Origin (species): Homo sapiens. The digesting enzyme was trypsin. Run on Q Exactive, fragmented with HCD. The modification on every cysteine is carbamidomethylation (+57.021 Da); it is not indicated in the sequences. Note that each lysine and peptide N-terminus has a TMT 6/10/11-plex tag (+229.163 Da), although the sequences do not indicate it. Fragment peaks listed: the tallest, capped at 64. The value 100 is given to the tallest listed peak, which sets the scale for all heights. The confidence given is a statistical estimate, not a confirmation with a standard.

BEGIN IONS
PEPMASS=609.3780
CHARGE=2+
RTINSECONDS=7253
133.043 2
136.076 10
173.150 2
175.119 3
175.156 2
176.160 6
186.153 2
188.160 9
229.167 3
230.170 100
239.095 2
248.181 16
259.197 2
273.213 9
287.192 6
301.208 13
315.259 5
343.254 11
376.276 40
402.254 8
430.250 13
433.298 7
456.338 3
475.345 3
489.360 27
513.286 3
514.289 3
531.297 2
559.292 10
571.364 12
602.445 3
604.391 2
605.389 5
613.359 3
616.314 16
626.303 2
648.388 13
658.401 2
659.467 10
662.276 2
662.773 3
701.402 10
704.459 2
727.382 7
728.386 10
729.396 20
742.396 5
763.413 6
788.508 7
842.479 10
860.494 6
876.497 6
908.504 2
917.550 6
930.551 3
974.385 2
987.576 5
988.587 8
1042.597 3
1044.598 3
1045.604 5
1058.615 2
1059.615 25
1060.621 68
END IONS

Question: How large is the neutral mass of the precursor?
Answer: Multiplying (m/z − 1.00728) by 2 gives a neutral mass of 1216.741 Da.

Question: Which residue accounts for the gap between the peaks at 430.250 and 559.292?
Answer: With a residue mass of 129.043, glutamate (E) matches the gap of 129.042.

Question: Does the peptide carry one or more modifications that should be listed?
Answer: No.

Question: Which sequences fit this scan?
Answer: AEEGILK
Probability correct: 0.99

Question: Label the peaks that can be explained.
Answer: 230.170 [whole tag] | 273.213 [a1] | 301.208 [b1] | 376.276 [y1] | 402.254 [a2] | 430.250 [b2] | 489.360 [y2] | 531.297 [a3] | 559.292 [b3] | 602.445 [y3] | 616.314 [b4] | 659.467 [y4] | 701.402 [a5] | 729.396 [b5] | 788.508 [y5] | 842.479 [b6] | 917.550 [y6]
Probably co-isolated: LLDSQGK, charge 2, m/z 609.88; its peaks: 433.298 [y2] | 456.338 [b2] | 571.364 [b3] | 648.388 [y4] | 658.401 [b4] | 763.413 [y5] | 876.497 [y6]